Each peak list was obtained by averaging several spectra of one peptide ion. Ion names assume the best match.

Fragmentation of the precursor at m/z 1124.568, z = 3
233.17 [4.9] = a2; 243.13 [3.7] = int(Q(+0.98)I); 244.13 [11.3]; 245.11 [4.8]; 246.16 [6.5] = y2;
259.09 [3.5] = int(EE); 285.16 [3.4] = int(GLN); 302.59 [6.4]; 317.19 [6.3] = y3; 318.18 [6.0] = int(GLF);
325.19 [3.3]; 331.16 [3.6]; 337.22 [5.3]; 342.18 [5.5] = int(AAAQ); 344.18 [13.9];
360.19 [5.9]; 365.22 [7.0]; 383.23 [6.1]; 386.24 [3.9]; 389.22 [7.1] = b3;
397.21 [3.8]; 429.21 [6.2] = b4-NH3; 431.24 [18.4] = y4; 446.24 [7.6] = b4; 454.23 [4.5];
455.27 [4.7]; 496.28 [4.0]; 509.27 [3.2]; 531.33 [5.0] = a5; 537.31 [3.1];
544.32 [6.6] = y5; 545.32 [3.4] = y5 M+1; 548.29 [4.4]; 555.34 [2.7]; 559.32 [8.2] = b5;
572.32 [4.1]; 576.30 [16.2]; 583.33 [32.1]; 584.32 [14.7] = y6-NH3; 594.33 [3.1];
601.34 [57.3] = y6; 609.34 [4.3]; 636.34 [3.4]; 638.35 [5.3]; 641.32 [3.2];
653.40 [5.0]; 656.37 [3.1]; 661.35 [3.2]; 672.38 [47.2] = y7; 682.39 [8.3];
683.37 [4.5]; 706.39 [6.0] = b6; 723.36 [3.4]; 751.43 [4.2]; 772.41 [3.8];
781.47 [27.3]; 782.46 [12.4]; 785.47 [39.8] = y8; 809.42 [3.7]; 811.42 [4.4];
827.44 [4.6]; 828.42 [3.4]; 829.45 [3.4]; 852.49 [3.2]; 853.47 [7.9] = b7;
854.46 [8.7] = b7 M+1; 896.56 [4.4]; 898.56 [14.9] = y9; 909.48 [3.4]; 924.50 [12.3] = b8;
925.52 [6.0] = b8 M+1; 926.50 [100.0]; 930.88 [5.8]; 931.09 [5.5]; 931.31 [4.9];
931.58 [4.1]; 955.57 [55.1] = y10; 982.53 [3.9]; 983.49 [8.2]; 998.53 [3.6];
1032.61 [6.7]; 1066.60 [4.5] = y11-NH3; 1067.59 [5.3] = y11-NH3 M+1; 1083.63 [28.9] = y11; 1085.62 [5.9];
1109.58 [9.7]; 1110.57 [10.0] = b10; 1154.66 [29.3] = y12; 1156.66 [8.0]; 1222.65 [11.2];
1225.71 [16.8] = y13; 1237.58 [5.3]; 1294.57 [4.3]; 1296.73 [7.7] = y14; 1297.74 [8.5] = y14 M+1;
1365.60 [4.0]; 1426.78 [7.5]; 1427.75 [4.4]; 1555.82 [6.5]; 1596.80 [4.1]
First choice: FIQGLFFAGQ(+0.98)IN(+0.98)GTTGYEEAAAQGLLAGLNAAR, probability 99%
Modifications: deamidation on Q10 and deamidation on N12
Calculated mass: 3370.6834 Da
Bond coverage: 20 of 32
Organism: Escherichia coli

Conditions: Organism: Escherichia coli. For these spectra the fragmentation method was HCD.